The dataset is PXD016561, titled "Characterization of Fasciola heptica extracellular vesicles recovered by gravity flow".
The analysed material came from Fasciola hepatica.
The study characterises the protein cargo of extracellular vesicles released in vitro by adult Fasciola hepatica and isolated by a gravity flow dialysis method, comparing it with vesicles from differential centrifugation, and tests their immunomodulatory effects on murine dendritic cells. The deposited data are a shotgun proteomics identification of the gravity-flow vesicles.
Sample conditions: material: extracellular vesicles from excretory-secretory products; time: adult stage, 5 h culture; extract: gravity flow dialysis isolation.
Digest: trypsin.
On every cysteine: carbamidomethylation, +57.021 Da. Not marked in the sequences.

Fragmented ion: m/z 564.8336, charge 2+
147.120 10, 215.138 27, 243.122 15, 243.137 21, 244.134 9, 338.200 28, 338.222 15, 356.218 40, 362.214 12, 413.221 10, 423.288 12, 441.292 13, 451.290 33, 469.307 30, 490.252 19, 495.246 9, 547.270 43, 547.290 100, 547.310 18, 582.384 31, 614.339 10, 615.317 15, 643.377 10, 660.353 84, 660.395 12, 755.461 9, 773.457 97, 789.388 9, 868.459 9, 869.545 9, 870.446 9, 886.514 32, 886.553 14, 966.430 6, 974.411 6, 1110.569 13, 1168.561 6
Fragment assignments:
490.252,y5
547.290,y6
773.457,y8
886.553,y9
243.137,b2
356.218,b3
469.307,b4
582.384,b5
755.461,y8-H2O
451.290,b4-H2O
215.138,a2
Leading candidate: ELLLIGGANTK
Probability correct: 0.99
Lower-ranked matches: n/a
PTMs: none
Chemical formula: C50H89N13O16
Precursor error: -2.1 ppm
Intensity explained: 50%
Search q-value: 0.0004
Protein: ATP-dependent RNA helicase (D915_003801, A0A4E0RCW9)
Position in protein: 321-331